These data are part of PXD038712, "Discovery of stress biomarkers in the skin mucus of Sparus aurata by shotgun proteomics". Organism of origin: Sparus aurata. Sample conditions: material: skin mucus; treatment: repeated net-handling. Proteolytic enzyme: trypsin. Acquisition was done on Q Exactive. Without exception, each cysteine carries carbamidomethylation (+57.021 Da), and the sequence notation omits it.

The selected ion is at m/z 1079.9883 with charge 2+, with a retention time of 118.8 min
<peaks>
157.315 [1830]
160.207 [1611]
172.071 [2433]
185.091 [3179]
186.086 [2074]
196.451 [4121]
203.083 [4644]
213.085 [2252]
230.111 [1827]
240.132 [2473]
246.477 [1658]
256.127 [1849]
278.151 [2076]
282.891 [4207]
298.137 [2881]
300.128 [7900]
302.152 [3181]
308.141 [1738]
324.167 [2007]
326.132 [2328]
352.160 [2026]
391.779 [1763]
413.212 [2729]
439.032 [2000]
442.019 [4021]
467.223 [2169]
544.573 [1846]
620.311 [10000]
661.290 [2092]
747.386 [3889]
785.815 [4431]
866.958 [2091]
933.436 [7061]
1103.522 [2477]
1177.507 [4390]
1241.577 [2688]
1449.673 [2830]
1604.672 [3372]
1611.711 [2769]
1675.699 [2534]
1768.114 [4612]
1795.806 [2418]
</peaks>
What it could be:
#1 NGQLAATM[+15.9949]DSAGETEEFIMK (90%)
Modifications: oxidation on M8
Elemental formula: C89H143N23O35S2
Theoretical neutral mass: 2157.9558 Da
Intensity explained: 22%
Bonds covered: 7 of 19
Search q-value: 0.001
Protein's organism: Sparus aurata
Residues whose order the peaks leave open: N1-G2, T7-D9, S10-I18, M19-K20
Peaks accounted for: {"278.151": "y2", "1241.577": "y11", "1604.672": "y14", "1675.699": "y15", "172.071": "b2", "300.128": "b3", "413.212": "b4", "1611.711": "y15-CH4SO", "467.223": "b5-NH3"}